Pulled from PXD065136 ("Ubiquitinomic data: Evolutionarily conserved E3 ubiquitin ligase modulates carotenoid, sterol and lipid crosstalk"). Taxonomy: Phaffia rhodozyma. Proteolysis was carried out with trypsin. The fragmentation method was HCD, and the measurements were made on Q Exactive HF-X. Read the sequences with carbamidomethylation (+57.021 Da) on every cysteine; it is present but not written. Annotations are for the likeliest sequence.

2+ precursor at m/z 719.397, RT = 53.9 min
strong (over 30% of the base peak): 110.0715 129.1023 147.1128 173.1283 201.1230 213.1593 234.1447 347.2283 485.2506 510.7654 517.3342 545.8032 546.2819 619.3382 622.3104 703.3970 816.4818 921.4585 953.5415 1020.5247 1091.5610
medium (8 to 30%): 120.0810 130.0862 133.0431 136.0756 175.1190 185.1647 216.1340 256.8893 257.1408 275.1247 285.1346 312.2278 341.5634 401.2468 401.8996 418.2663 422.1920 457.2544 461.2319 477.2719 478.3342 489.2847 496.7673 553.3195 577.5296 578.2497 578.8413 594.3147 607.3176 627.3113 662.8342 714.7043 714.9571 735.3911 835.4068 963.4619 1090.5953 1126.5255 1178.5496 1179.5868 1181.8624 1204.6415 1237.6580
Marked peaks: 110.0715 is H immonium, 120.0810 is F immonium, 129.1023 is y1-18, 130.0862 is y1-17, 147.1128 is y1, 173.1283 is a2, 201.1230 is b2, 216.1340 is y2-18, 234.1447 is y2, 257.1408 is internal FH-28, 275.1247 is internal HH, 285.1346 is internal FH, 347.2283 is y3, 418.2663 is y4, 422.1920 is internal FHH, 457.2544 is a4, 461.2319 is b8^2+, 477.2719 is y9^2+, 485.2506 is b4, 510.7654 is b9^2+, 517.3342 is y5, 545.8032 is y10^2+, 546.2819 is b10^2+, 594.3147 is a5, 619.3382 is y11^2+, 622.3104 is b5, 703.3970 is y7, 735.3911 is b6, 816.4818 is y8, 921.4585 is b8, 953.5415 is y9, 1020.5247 is b9, 1090.5953 is y10, 1091.5610 is b10, 1204.6415 is b11, 1237.6580 is y11
Peptide: TVFHHIADVALSK
Certainty: firm
Elemental formula: C66H104N18O18
Matched intensity: 78%
Cleavages seen: 10 of 12
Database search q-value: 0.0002
Taxon: Phaffia rhodozyma
Order not shown by the fragments: T1-V2, A7-D8